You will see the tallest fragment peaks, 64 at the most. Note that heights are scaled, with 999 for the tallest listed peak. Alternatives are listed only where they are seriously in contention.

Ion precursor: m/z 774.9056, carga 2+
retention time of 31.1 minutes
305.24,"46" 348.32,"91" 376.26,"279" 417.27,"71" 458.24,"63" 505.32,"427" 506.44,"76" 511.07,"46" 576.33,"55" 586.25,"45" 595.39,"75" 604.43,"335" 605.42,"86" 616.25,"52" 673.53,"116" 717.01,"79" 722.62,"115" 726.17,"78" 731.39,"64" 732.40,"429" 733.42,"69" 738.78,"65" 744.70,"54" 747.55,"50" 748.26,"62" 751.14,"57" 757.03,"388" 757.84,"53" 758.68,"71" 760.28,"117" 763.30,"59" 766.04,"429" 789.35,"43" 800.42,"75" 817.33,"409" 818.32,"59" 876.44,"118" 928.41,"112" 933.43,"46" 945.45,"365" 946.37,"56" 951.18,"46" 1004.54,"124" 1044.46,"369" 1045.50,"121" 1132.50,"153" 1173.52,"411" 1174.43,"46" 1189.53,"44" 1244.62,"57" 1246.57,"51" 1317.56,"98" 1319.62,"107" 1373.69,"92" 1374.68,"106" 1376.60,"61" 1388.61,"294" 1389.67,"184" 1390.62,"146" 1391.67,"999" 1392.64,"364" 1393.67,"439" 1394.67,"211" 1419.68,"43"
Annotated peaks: 348.32 a1, 376.26 b1, 417.27 y5, 505.32 b2, 506.44 b2 isotope, 576.33 a3, 586.25 b3-H2O, 604.43 b3, 605.42 b3 isotope, 616.25 y7, 732.40 b4, 733.42 b4 isotope, 760.28 y9, 766.04 precursor-H2O++, 789.35 b5, 800.42 y10-NH3, 817.33 y10, 818.32 y10 isotope, 876.44 b6, 928.41 y11-NH3, 933.43 b7, 945.45 y11, 946.37 y11 isotope, 1004.54 b8, 1044.46 y12, 1045.50 y12 isotope, 1132.50 b9, 1173.52 y13, 1174.43 y13 isotope, 1189.53 b10, 1246.57 b11, 1317.56 b12, 1374.68 b13
Best match: [TMTpro]-AEVQGSGAQGGAGR (prob. 99%)
Molecular formula: C56[13C]7H106N20[15N]2O23
Monoisotopic mass: 1547.7977 Da
Error: -0.7 ppm
Share of listed intensity explained: 54%
Backbone bonds with an ion: 13 of 13
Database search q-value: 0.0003
Organism: Homo sapiens
Residues whose order the peaks leave open: none

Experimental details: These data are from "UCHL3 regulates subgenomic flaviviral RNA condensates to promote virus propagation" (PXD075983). The sample analysed here came from Homo sapiens. Sample details: strain: HEK293; material: streptavidin pulldown of cell lysate; extract: biotinylated proteins (BASU proximity labelling, streptavidin enrichment); mixed conditions: ZIKV sfRNA-BoxB or control RNA motif, Zika virus or mock infection. The digestion used trypsin. For these measurements the instrument was Q Exactive HF and fragmentation was done by CID. Fragments were measured at unit resolution, so match them within 0.5 m/z.